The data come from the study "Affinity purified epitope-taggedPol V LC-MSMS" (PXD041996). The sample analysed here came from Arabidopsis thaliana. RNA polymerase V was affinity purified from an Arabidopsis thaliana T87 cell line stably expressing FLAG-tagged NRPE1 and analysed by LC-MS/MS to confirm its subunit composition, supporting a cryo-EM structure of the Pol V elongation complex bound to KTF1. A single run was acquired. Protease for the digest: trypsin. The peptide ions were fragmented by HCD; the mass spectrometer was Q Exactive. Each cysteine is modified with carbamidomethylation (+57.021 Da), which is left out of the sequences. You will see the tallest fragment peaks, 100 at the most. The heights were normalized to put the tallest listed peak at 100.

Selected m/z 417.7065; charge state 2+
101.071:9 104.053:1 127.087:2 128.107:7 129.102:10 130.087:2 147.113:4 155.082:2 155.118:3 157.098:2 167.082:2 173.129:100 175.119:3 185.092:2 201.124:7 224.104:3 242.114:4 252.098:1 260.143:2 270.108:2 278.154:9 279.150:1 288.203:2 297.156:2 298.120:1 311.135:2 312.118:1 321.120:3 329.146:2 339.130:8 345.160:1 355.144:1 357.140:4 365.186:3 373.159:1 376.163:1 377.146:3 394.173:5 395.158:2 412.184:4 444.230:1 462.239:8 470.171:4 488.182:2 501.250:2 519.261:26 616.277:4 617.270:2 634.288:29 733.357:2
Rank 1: TVDGPSMK [almost certain, 99%]
Mods: none
Chemical formula: C34H59N9O13S
Calculated mass: 833.3953 Da
Intensity explained: 76%
Precursor neutral mass: 833.398 Da
Residues the ladder does not order: none
Identified fragments: y1 at 147.113; y2 at 278.154; y3 at 365.186; y4 at 462.239; y5 at 519.261; y6 at 634.288; y7 at 733.357; b2 at 201.124; y1-H2O at 129.102; y1-NH3 at 130.087; y2-H2O at 260.143; y4-H2O at 444.230; y5-H2O at 501.250; y6-H2O at 616.277; a2 at 173.129; internal-GP-CO at 127.087; internal-GP at 155.082; internal-PS-CO at 157.098; internal-PS-H2O at 167.082; internal-PS at 185.092; internal-GPS-H2O at 224.104; internal-GPS at 242.114; internal-DGP at 270.108; internal-DGPS at 357.140; Imm-M at 104.053